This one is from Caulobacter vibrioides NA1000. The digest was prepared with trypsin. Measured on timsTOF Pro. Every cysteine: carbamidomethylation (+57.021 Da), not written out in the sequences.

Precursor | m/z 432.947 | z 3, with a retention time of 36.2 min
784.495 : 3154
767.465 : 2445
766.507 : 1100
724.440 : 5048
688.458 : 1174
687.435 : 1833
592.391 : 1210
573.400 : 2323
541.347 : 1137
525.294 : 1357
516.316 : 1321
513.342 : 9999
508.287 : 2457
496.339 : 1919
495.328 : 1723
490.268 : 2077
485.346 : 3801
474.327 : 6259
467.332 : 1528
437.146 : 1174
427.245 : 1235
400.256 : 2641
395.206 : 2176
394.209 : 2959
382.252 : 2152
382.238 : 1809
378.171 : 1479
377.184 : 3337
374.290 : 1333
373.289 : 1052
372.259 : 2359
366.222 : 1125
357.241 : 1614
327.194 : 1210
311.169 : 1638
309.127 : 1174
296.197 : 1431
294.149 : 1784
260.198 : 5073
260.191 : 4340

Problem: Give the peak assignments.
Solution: y2 +IK 260.20, y4 +TI 474.33, y5 +V 573.40, y6 +N 687.44, y7 +P 784.50, b4 400.26, b5 +L 513.34, b7 +PN 724.44, y7-NH3 767.47, b3-NH3 296.20, b5-H2O 495.33, b6-H2O 592.39, a4 372.26, a5 485.35

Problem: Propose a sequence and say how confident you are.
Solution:
* KLASLPNVTIIK, probability 99%

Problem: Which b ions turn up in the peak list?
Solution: b4, b5 and b7.